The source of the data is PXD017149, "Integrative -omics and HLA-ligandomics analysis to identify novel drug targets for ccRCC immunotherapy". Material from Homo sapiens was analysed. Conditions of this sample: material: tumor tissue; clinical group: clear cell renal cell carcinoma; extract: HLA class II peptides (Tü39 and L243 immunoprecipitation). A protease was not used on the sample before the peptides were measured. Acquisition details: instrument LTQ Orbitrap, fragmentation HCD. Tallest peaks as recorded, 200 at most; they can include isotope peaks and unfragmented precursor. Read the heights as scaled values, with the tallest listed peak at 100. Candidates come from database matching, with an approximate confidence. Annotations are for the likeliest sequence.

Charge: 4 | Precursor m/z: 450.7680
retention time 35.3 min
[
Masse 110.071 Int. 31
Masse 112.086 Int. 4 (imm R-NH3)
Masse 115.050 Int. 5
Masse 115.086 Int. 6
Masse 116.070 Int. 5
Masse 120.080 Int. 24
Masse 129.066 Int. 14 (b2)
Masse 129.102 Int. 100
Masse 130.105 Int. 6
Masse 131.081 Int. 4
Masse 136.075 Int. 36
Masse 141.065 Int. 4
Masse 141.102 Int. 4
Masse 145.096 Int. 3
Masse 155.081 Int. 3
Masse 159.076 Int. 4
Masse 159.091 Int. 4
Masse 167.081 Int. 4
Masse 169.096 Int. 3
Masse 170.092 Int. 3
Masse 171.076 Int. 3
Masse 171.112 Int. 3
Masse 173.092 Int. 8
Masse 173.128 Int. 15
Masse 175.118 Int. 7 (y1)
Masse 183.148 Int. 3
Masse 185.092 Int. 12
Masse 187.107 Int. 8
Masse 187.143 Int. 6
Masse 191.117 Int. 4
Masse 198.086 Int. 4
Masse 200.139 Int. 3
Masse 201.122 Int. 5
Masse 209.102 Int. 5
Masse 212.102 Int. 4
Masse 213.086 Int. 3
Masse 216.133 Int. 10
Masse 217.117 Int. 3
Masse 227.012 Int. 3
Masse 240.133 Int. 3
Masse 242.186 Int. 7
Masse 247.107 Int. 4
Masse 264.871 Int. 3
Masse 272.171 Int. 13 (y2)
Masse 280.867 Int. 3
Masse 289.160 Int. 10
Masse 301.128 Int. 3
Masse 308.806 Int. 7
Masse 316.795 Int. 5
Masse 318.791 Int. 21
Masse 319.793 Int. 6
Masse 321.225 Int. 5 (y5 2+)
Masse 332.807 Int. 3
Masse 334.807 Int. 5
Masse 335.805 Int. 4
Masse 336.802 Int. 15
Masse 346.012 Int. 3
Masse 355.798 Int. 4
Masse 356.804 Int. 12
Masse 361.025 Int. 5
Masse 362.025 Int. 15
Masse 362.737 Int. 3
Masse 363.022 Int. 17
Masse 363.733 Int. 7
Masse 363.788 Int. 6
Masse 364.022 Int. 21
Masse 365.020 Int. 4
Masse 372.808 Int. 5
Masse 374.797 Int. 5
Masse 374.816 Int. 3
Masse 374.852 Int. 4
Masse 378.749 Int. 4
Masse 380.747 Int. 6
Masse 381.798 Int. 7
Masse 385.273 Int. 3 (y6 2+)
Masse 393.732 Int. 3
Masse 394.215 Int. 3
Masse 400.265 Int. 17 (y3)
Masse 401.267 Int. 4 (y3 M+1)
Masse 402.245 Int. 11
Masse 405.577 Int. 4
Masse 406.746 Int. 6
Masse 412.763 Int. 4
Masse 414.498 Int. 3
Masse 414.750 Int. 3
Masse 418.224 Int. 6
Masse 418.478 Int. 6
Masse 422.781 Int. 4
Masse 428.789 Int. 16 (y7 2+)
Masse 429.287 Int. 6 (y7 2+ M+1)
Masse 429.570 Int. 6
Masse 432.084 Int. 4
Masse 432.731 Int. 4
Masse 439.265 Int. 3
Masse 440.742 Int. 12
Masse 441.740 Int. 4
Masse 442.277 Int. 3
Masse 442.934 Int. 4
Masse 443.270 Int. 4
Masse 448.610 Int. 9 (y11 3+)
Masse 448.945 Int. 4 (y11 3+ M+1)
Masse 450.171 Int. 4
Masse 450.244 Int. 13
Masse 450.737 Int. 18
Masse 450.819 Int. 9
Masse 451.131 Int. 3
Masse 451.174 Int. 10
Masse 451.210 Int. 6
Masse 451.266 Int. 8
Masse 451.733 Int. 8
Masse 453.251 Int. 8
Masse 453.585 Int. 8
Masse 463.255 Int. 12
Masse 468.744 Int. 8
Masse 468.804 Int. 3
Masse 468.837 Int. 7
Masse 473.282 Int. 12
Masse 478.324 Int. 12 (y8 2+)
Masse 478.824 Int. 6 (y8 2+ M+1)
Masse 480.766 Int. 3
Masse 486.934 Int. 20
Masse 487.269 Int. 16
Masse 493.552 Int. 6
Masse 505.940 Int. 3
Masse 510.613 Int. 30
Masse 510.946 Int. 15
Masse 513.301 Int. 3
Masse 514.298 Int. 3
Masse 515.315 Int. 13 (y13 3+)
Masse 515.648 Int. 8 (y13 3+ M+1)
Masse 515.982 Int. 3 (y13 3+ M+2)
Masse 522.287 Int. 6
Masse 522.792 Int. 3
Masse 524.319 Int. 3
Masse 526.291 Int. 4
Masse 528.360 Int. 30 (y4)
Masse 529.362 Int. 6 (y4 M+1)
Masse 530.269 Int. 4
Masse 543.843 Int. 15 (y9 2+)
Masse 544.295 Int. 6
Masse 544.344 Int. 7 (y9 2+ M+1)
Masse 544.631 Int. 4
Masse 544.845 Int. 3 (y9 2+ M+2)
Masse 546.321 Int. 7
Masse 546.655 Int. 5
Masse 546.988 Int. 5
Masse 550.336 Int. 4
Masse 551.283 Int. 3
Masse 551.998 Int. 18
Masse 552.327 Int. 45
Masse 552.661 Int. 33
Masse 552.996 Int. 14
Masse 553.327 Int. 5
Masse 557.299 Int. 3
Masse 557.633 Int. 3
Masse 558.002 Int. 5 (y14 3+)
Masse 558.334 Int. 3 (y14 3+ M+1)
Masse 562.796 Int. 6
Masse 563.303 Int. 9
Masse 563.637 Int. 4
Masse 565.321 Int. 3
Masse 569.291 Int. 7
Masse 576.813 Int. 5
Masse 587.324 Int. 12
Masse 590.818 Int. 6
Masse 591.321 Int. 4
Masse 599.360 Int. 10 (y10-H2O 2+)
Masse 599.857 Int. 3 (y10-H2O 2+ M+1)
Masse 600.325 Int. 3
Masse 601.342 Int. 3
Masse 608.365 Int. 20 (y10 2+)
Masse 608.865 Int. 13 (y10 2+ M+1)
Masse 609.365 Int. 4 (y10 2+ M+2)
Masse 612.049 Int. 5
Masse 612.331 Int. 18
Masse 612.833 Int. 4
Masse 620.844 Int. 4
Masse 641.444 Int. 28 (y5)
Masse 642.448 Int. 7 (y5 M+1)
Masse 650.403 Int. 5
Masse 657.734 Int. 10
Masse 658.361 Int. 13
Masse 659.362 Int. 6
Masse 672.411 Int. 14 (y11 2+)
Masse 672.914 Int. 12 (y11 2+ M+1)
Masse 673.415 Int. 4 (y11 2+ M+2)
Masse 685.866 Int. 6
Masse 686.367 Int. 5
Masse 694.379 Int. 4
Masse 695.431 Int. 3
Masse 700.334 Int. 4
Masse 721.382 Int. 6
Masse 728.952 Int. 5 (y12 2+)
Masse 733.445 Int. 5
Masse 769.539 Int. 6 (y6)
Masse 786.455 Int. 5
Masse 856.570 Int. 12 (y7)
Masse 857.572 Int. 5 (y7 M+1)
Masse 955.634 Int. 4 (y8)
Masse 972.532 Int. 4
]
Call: GAQSLKEMVSKLKKPR
Assignment confidence: almost certain
Mass error: -1.2 ppm
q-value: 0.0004
Protein match: 6-phosphogluconate dehydrogenase, decarboxylating (PGD, P52209)
Protein positions: 54-69
Protein's organism: Homo sapiens
Precursor neutral mass: 1799.043 Da
Order taken from the database: G1-A2